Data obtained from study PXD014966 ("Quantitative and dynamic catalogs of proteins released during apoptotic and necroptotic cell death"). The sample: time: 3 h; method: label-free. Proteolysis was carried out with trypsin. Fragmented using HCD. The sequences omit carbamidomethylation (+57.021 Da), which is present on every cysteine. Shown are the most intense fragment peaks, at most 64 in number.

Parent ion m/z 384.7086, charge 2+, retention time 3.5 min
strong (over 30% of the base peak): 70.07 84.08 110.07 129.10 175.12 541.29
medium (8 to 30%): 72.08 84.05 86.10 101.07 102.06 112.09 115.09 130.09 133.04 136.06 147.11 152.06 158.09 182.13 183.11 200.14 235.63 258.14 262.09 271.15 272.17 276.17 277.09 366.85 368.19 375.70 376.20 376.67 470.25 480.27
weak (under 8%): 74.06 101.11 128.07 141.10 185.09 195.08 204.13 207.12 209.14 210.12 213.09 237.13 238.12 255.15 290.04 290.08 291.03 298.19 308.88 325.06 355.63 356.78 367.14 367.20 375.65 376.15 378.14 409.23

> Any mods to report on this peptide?
No, none to report.

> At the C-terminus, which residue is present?
R, that is, arginine.

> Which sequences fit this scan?
QVAGHTR
How sure: high

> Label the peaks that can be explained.
y1 (175.12); imm. H (110.07); y5 (541.29); imm. Q-NH3 (84.05); a1 (101.07); precursor-H2O 2+ (375.70); imm. R-NH3 (112.09); y1-NH3 (158.09); precursor-NH3 2+ (376.20); a2 (200.14); imm. V (72.08); y2 (276.17); y5 2+ (271.15); y4 2+ (235.63); y4 (470.25); b2-H2O (210.12); imm. T (74.06)

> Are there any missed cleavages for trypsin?
There are none.